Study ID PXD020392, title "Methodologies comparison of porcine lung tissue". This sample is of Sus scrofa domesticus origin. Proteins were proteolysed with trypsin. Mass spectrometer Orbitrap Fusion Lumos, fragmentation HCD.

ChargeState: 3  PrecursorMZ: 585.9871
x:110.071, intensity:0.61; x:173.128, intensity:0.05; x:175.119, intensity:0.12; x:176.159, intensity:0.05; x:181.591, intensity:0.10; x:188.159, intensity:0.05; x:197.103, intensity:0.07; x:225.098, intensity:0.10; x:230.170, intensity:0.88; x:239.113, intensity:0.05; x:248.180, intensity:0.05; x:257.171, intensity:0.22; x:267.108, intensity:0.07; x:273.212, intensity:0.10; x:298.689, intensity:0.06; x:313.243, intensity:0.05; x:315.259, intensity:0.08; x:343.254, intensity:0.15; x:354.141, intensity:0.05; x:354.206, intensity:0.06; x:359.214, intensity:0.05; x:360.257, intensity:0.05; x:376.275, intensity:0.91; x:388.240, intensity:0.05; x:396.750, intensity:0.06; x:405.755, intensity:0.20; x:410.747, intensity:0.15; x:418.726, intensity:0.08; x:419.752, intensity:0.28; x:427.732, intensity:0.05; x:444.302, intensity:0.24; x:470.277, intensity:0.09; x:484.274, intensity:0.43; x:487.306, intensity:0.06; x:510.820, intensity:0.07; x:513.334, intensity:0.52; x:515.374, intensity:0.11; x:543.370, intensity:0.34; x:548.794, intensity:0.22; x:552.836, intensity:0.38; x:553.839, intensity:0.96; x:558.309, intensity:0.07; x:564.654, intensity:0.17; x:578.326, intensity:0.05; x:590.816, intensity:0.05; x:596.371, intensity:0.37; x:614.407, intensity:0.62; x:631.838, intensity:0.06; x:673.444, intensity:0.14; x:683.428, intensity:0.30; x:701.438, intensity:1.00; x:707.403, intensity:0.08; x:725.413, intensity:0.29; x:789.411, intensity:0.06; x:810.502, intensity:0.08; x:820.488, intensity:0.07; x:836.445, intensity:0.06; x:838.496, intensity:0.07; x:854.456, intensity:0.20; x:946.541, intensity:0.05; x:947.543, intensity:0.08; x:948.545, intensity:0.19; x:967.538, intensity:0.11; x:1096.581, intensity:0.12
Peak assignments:
- 376.28: y1 +K[TMT6plex]
- 513.33: y2 +H
- 257.17: y2²⁺
- 789.41: y4 +EM[Oxidation]
- 343.25: b1 +[TMT6plex]-L
- 444.30: b2 +T
- 543.37: b3 +V
- 614.41: b4 +A
- 701.44: b5 +S
- 838.50: b6 +H
- 419.75: b6²⁺
- 967.54: b7 +E
- 484.27: b7²⁺
- 1096.58: b8 +E
- 548.79: b8²⁺
- 596.37: y3-CH4SO
- 725.41: y4-CH4SO
- 854.46: y5-CH4SO
- 683.43: b5-H2O
- 820.49: b6-H2O
- 410.75: b6-H2O²⁺
- 315.26: a1
- 515.37: a3
- 673.44: a5
- 810.50: a6
- 564.65: parent-CH4SO³⁺
- 197.10: internal SH-CO
- 225.10: internal SH
- 239.11: internal HE-CO
- 267.11: internal HE
- 354.14: internal SHE
- 110.07: H immonium
- 230.17: whole tag
Best candidate: [TMT6plex]-LTVASHEEM[Oxidation]HK[TMT6plex]
Match confidence: confident
Lower-ranked matches: none found
Modified residues: a TMT 6/10/11-plex tag on the N-terminus, oxidation on M9 and a TMT 6/10/11-plex tag on K11
Theoretical neutral mass: 1754.9391 Da
Precursor mass error: +0.2 ppm
Intensity explained: 72%
Bonds covered: 10 of 10
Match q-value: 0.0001
Precursor neutral mass: 1754.939 Da
Residues whose order the peaks leave open: none